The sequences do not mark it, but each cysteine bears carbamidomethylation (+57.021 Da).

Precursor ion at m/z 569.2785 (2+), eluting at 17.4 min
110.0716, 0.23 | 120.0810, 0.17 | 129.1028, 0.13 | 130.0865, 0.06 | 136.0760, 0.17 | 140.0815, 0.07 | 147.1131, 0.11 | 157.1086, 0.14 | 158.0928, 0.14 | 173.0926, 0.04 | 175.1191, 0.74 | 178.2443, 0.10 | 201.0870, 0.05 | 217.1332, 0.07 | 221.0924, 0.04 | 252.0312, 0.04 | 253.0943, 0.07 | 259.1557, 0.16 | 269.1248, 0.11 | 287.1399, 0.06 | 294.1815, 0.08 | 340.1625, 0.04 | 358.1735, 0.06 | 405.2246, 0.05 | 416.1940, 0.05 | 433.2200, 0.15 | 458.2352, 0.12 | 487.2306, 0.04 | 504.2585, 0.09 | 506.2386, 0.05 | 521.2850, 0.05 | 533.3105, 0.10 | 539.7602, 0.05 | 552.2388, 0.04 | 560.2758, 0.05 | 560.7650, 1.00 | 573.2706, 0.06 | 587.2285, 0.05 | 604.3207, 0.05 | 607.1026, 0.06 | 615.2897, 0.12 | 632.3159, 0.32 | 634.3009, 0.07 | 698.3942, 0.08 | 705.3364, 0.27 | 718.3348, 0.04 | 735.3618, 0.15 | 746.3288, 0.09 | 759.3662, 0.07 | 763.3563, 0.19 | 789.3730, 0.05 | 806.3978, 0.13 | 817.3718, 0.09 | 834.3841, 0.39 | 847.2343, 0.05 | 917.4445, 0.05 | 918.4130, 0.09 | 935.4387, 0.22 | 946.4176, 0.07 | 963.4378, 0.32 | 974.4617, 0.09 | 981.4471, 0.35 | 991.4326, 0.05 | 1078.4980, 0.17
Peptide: RFEAQMAER
ID confidence: almost certain
Close rivals: none in contention
Modified residues: none
Precursor mass error: +2.4 ppm
Share of listed intensity explained: 61%
Bond coverage: 6 of 8
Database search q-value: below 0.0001
Measured neutral mass: 1136.542 Da
Explained peaks: 175.1191 is y1+, 506.2386 is y4+, 634.3009 is y5+, 705.3364 is y6+, 981.4471 is y8+, 433.2200 is b3+, 504.2585 is b4+, 632.3159 is b5+, 763.3563 is b6+, 963.4378 is b8+, 157.1086 is y1-H2O+, 158.0928 is y1-NH3+, 358.1735 is y3-NH3+, 416.1940 is b3-NH3+, 487.2306 is b4-NH3+, 615.2897 is b5-NH3+, 746.3288 is b6-NH3+, 817.3718 is b7-NH3+, 946.4176 is b8-NH3+, 405.2246 is a3+, 604.3207 is a5+, 735.3618 is a6+, 935.4387 is a8+, 560.2758 is prec-H2O++, 560.7650 is prec-NH3++, 173.0926 is internal EA-CO, 201.0870 is internal EA, 120.0810 is imm. F

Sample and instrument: Species sampled: Moorella thermoacetica ATCC 39073. Digested with trypsin. How were the spectra acquired? On Orbitrap Fusion Lumos, using HCD.